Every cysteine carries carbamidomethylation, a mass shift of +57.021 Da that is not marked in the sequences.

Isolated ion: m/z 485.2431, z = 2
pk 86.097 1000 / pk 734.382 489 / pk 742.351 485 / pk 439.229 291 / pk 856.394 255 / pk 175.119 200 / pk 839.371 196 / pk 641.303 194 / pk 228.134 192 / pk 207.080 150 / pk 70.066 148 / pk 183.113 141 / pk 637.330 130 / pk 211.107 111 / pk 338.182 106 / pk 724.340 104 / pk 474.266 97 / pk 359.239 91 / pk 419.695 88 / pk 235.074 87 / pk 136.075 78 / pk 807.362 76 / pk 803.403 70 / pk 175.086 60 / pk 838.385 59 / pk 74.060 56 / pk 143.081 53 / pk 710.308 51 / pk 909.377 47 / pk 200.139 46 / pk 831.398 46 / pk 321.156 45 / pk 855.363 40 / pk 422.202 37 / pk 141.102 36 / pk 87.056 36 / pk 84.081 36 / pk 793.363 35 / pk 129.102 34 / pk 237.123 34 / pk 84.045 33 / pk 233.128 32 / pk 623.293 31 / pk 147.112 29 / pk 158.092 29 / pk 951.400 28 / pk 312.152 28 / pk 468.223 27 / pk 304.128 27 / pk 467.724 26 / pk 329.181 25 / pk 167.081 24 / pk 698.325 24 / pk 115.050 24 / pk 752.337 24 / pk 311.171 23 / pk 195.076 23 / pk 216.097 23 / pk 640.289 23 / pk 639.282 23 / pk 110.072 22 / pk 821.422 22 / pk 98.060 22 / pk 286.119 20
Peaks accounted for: 175.119 is y1 +R; 338.182 is y2 +Y; 439.229 is y3 +T; 641.303 is y4 +W[+15.9949]; 321.156 is y4++; 742.351 is y5 +T; 856.394 is y6 +N; 228.134 is b2 +LN; 329.181 is b3 +T; 158.092 is y1-NH3; 422.202 is y3-NH3; 623.293 is y4-H2O; 724.340 is y5-H2O; 838.385 is y6-H2O; 839.371 is y6-NH3; 419.695 is y6-H2O++; 211.107 is b2-NH3; 311.171 is b3-H2O; 312.152 is b3-NH3; 200.139 is a2; 216.097 is int NT; 286.119 is int TW[+15.9949]-H2O; 304.128 is int TW[+15.9949]; 74.060 is immonium T; 86.097 is immonium L/I; 87.056 is immonium N; 136.075 is immonium Y
ID: LNTW[+15.9949]TYR [90%]
Monoisotopic mass: 968.4716 Da | Explained intensity: 62% | Cleavages seen: 6 of 6 | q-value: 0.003 | Protein's organism: Nitrososphaera viennensis | Order not shown by the fragments: none

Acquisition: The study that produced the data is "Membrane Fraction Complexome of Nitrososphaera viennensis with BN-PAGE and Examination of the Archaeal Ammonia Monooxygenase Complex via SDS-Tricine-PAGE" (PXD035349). Organism(s): Nitrososphaera viennensis EN76. Conditions of this sample: strain: EN76; material: membrane fraction; medium: freshwater medium with ammonium chloride and pyruvate; setting: continuous bioreactor culture; extract: n-dodecyl-beta-D-maltoside solubilised membrane proteins, gel bands. Protein cleavage by trypsin. MS instrument: Q Exactive HF. The software merged each recognised isotope cluster into one peak at charge 1.